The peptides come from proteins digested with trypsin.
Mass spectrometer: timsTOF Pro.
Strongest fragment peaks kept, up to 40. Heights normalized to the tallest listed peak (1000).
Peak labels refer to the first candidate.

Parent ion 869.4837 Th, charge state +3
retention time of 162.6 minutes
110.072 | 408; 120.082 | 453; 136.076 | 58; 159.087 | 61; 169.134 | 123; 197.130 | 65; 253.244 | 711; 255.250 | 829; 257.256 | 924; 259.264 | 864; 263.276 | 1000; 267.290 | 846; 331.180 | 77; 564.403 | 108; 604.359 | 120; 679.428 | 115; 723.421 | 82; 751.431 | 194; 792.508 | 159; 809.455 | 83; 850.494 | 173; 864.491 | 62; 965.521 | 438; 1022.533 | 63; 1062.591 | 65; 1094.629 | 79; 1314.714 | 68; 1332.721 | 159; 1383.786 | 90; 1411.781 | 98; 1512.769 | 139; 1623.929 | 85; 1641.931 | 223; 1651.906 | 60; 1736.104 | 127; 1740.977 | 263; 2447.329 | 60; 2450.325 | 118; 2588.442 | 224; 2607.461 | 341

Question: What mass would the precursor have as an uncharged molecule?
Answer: The m/z less the proton mass (1.00728), all multiplied by 3, is 2605.429 Da.

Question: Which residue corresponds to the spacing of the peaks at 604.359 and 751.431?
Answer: Gap: 147.072 | Match: phenylalanine (F) | Residue mass: 147.068

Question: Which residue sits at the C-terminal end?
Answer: The residue is lysine (K).

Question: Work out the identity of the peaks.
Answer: {"564.403": "y2", "679.428": "y3", "792.508": "y4", "1094.629": "y7", "1332.721": "y9", "1641.931": "y12", "604.359": "b3", "751.431": "b4", "850.494": "b5", "965.521": "b6", "1062.591": "b7", "1411.781": "b10", "1314.714": "y9-H2O", "1623.929": "y12-H2O", "1383.786": "a10", "110.072": "imm H", "120.082": "imm F"}

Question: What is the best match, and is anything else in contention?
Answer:
1. (+304.21)-ADIFVDPVLHTAC(+57.02)ALDIK(+304.21) (confidence 99%)

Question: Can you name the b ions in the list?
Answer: b3, b4, b5, b6, b7 and b10.

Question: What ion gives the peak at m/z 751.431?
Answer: m/z 751.431 is due to b4, that is, the first 4 residues (ADIF), charge 1+.